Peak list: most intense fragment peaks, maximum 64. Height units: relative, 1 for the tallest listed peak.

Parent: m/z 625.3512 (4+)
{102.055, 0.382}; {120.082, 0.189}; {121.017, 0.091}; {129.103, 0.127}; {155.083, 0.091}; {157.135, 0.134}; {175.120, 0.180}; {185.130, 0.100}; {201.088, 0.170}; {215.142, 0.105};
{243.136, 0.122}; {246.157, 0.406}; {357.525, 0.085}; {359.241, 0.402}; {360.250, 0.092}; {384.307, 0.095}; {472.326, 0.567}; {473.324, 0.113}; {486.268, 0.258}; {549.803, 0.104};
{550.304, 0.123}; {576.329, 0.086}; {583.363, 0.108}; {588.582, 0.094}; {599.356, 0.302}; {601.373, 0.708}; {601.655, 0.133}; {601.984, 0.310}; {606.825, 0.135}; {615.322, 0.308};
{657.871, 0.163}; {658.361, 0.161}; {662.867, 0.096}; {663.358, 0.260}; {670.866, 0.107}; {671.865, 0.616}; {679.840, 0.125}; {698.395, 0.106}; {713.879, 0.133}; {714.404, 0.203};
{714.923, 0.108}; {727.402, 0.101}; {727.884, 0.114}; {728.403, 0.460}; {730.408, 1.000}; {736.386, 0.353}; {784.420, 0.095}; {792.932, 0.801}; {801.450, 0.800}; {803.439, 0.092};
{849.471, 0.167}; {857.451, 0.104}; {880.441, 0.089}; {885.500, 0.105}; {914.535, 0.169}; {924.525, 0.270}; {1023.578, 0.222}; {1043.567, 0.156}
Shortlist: {"RLTDIKNQEMLIEIAEELLAR": "99%"}
PTMs: none
Calculated monoisotopic mass: 2497.3574 Da
Error: +7.3 ppm
Intensity explained: 68%
Backbone bonds with an ion: 14 of 20
Protein: Uncharacterized protein (SAMN02745219_03494, A0A1M6MPL8)
Location: 180-200
Fragment matches: 102.055 is imm. E; 157.135 is IA-CO internal; 175.120 is y1; 185.130 is IA internal; 201.088 is AE internal; 215.142 is LT internal; 243.136 is IE internal; 246.157 is y2; 359.241 is y3; 472.326 is y4; 486.268 is b4; 549.803 is b9^2; 550.304 is b9^2 iso1; 583.363 is y5-H2O; 599.356 is b5; 601.373 is y5; 615.322 is b10^2; 662.867 is b11-H2O^2; 663.358 is b11-NH3^2; 671.865 is b11^2; 728.403 is b12^2; 730.408 is y6; 784.420 is y7-NH3; 792.932 is b13^2; 801.450 is y7; 849.471 is b14^2; 914.535 is y8; 1043.567 is y9

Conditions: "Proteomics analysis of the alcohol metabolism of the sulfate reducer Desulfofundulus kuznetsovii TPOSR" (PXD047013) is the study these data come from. Source organism: Desulfofundulus sp. TPOSR. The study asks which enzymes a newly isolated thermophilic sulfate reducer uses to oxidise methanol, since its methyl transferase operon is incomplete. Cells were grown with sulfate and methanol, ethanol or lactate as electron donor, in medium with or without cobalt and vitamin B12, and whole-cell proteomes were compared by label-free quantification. Recorded for this sample: strain: TPOSR (DSM 110707); genome: GCF_011393055.1; material: cells; treatment: lactate (20 mM) as electron donor; time: mid-exponential phase. The digesting enzyme was trypsin. Tandem mass spectra were obtained on Orbitrap Exploris 480 by means of HCD fragmentation.